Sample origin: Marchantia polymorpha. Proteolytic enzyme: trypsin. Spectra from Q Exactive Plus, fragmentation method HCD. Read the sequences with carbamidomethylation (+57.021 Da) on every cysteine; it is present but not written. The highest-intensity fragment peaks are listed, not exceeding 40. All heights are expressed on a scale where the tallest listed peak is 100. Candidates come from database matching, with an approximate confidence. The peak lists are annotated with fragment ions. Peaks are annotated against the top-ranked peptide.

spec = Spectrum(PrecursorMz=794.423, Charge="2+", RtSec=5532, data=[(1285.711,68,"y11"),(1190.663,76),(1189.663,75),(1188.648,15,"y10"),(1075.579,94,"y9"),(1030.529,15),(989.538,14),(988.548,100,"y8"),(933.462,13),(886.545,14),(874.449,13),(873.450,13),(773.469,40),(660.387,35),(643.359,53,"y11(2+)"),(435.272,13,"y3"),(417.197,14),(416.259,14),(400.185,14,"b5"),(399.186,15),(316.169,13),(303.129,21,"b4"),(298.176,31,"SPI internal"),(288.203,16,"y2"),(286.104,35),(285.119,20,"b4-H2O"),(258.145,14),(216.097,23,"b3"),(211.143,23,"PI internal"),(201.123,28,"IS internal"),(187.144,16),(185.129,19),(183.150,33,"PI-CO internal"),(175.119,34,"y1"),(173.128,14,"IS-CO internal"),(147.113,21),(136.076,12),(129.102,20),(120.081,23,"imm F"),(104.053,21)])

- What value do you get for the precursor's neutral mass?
  A neutral mass of 1586.831 Da follows from (m/z − 1.00728) × 2.

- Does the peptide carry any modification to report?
  No, there is none to report.

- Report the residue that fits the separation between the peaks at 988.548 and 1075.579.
  Peak-to-peak difference 87.031; matches serine (S), residue mass 87.032.

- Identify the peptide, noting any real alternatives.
  SGASPISPEVLDFLR (high, 99%)

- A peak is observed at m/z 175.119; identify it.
  m/z 175.119 is identified as y1, representing the last residue (R), charge 1+.

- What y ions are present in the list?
  y1, y2, y3, y8, y9, y10 and y11.